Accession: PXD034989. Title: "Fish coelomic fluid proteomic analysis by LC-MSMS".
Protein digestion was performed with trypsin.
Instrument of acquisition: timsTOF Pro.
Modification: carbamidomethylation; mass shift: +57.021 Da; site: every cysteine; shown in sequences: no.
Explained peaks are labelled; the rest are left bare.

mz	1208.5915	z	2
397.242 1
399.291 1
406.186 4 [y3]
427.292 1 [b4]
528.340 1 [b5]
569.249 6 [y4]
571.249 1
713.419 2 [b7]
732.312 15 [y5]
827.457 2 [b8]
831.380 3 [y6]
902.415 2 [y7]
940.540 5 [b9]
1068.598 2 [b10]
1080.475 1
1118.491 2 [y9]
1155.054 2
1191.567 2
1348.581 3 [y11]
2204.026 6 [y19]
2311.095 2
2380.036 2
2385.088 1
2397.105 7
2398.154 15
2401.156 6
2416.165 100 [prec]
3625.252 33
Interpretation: IVTLTGQNLQTEDTAVYYCAR - very strong, 99%
Mods: only the fixed ones; Elemental formula: C104H166N28O36S; Error: -2.3 ppm; Explained intensity: 67%; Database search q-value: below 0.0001; Neutral mass: 2415.168 Da; Order taken from the database: I1-V2, T3-L4, G6-Q7, T11-E12, D13-T14, C19-R21